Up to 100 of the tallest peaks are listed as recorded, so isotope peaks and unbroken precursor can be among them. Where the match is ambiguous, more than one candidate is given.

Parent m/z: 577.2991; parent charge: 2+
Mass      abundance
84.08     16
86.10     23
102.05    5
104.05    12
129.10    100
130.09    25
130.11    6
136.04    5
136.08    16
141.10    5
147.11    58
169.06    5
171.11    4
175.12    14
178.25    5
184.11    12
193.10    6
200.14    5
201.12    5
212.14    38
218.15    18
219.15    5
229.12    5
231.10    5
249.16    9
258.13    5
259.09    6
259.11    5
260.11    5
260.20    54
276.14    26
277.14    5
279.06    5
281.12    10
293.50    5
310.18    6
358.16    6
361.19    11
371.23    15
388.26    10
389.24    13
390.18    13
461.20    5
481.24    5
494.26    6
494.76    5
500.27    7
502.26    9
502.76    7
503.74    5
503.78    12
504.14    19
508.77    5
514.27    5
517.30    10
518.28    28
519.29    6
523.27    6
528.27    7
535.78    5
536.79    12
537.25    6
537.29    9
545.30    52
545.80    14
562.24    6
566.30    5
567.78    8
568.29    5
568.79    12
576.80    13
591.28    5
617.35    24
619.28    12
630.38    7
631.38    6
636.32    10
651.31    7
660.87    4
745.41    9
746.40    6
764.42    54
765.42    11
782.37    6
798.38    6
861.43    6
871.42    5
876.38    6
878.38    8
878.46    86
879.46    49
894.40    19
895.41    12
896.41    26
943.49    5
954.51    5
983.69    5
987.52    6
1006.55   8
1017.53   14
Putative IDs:
- M(ox)KNFVEELK, probability 0.99
Intensity explained: 66%; Backbone bonds with an ion: 8 of 8; From protein: Tyrosine--tRNA ligase (tyrS, A0A2D3LHY2); Protein's organism: Prevotella intermedia; Measured neutral mass: 1152.584 Da
Interpreted peaks: 129.10 = y1-H2O | 878.46 = y7 | 147.11 = y1 | 764.42 = y6 | 260.20 = y2 | 545.30 = precursor-CH4SO^2 | 879.46 = y7+i | 212.14 = b2-CH4SO | 518.28 = y4 | 276.14 = b2 | 130.09 = y1-NH3 | 617.35 = y5 | 86.10 = imm. L/I | 894.40 = b7 | 84.08 = imm. K-NH3 | 371.23 = y3-H2O | 545.80 = precursor-CH4SO^2+i | 389.24 = y3 | 390.18 = b3 | 503.78 = y8^2 | 568.79 = precursor-NH3^2 | 104.05 = imm. M | 895.41 = b7+i | 765.42 = y6+i | 361.19 = int(NFV) | 636.32 = b5 | 1006.55 = y8 | 500.27 = y4-H2O | 259.09 = int(EE) | 537.25 = b4 | 861.43 = y7-NH3 | 358.16 = int(VEE) | 130.11 = y1-H2O+i | 519.29 = y4+i | 943.49 = b8-CH4SO | 259.11 = b2-NH3 | 277.14 = b2+i | 568.29 = precursor-H2O^2 | 201.12 = int(VE-CO) | 229.12 = int(VE) | 258.13 = b2-H2O | 102.05 = imm. E | 231.10 = int(EE-CO)

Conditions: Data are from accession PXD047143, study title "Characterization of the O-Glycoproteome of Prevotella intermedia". Sample: Prevotella intermedia ATCC 25611 = DSM 20706. Conditions of this sample: strain: ATCC 25611. Enzyme: trypsin. Acquisition was done on Orbitrap Fusion Lumos.